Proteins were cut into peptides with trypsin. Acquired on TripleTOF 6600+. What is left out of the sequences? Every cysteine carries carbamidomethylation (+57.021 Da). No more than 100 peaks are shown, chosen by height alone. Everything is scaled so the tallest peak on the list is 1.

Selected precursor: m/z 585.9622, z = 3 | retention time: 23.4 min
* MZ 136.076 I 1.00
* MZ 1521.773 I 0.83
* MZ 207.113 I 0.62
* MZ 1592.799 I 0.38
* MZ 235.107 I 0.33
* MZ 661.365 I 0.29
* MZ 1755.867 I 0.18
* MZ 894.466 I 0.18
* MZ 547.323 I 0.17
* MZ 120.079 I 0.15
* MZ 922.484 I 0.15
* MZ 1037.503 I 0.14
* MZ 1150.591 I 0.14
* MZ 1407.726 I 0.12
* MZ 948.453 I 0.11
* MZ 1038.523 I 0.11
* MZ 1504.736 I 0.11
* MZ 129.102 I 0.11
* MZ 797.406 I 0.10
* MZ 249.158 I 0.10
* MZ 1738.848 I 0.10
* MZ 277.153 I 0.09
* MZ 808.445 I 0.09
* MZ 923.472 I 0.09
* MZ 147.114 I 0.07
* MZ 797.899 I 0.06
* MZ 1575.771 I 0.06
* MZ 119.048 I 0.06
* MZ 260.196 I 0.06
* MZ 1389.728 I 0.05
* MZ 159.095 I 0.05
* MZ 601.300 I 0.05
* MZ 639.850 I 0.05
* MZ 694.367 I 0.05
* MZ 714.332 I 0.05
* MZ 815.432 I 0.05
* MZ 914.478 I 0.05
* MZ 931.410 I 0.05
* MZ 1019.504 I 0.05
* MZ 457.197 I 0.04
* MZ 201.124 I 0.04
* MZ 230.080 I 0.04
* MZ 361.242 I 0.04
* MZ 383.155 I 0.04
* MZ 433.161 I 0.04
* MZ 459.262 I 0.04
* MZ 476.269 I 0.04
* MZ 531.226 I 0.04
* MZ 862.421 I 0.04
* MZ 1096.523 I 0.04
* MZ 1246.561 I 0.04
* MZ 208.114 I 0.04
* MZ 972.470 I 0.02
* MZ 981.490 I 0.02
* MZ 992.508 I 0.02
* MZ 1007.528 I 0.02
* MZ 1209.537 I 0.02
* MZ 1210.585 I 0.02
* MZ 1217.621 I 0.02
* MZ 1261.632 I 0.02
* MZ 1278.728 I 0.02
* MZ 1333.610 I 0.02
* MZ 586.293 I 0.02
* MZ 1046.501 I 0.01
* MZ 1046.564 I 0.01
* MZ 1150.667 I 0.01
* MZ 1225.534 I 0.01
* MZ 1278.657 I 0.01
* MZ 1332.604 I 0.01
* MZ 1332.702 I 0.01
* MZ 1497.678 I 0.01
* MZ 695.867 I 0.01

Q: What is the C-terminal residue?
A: K (lysine).

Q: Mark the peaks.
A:
* 147.114 = y1 +K
* 260.196 = y2 +I
* 361.242 = y3 +T
* 547.323 = y4 +W
* 661.365 = y5 +N
* 808.445 = y6 +F
* 922.484 = y7 +N
* 1037.503 = y8 +D
* 1150.591 = y9 +L
* 639.850 = y10^2 +K
* 1407.726 = y11 +E
* 1521.773 = y12 +N
* 1592.799 = y13 +A
* 235.107 = b2 +YA
* 948.453 = b8
* 1209.537 = b10 +FN
* 129.102 = y1-18
* 1019.504 = y8-18
* 1261.632 = y10-17
* 1389.728 = y11-18
* 695.867 = y11-17^2
* 1504.736 = y12-17
* 1575.771 = y13-17
* 931.410 = b8-17
* 207.113 = a2
* 1755.867 = p
* 120.079 = immonium F
* 136.076 = immonium Y
* 208.114 = a2 13C

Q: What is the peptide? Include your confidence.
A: YANEKLDNFNWTIK [99%]

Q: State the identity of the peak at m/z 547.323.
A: Ion: y4. m/z: 547.323. Corresponds to the last 4 residues (WTIK), charge 1+.

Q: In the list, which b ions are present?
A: b2, b8 and b10.

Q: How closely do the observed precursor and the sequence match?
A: theoretical_mz=585.9615; error=+1.1 ppm.

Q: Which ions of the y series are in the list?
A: y1, y2, y3, y4, y5, y6, y7, y8, y9, y10, y11, y12 and y13.